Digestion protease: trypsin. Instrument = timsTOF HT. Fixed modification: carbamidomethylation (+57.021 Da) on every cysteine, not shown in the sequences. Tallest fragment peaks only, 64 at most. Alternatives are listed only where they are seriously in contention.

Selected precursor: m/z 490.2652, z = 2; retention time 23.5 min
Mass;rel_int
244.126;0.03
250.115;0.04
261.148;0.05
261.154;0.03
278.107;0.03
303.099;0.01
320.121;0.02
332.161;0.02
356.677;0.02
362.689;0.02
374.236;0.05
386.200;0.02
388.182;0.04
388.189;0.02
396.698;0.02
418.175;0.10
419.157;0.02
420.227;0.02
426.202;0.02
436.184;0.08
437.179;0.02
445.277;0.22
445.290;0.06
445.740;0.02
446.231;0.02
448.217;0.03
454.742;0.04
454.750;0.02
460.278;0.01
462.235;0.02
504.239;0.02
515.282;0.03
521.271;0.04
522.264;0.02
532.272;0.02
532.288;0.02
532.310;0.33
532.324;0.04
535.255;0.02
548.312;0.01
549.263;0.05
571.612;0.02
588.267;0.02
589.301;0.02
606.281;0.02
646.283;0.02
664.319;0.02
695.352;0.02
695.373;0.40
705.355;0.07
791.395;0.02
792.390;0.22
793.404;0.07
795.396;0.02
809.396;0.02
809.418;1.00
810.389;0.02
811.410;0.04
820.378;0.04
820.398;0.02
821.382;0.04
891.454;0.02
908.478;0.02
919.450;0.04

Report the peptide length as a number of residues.
9 residues long.

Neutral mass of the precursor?
978.516 Da, which is the difference m/z − 1.00728 multiplied by 2.

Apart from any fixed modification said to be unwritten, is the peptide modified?
No modification to report.

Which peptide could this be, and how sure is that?
AVNYSAINK
P(correct): 99%
Lower-ranked matches: -

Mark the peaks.
261.15 -> y2 +NK, 374.24 -> y3 +I, 445.28 -> y4 +A, 532.31 -> y5 +S, 695.37 -> y6 +Y, 809.42 -> y7 +N, 908.48 -> y8 +V, 454.74 -> y8^2, 448.22 -> b4, 535.26 -> b5 +S, 606.28 -> b6 +A, 244.13 -> y2-17, 515.28 -> y5-17, 791.40 -> y7-18, 792.39 -> y7-17, 396.70 -> y7-17^2, 891.45 -> y8-17, 445.74 -> y8-18^2, 446.23 -> y8-17^2, 588.27 -> b6-18, 386.20 -> int SAIN, 436.18 -> int NYSA

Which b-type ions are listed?
b4, b5 and b6.

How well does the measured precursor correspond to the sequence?
The error is +2.4 ppm relative to the theoretical m/z of 490.2640.

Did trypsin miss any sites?
No.

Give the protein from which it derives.
Uncharacterized protein (NEF87_002070, A0ABY6HQW4), residues 109 to 117.